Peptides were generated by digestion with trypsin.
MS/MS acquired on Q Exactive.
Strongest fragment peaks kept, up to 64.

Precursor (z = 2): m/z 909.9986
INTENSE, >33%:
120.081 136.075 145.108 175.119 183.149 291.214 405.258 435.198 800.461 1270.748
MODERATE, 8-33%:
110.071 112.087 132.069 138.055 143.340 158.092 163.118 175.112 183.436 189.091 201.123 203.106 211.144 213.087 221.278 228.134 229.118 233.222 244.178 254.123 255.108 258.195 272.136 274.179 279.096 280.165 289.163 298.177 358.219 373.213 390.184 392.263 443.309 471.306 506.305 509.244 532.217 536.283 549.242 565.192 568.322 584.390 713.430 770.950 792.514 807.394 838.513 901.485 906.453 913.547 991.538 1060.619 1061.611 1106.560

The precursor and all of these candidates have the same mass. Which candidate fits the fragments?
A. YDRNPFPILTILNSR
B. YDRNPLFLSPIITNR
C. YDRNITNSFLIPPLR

YDRNPLFLSPIITNR, candidate B. b and y ion matches: 6 for A, 13 for B and 6 for C.

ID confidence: almost certain
Ion assignments:
175.119  y1
289.163  y2
713.430  y6
800.461  y7
913.547  y8
1060.619  y9
1270.748  y11
770.950  y13²⁺
279.096  b2
435.198  b3
549.242  b4
906.453  b7
1106.560  b9
158.092  y1-NH3
272.136  y2-NH3
532.217  b4-NH3
901.485  precursor-NH3²⁺
280.165  internal LSP-H2O
298.177  internal LSP
112.087  immonium R-NH3
120.081  immonium F
136.075  immonium Y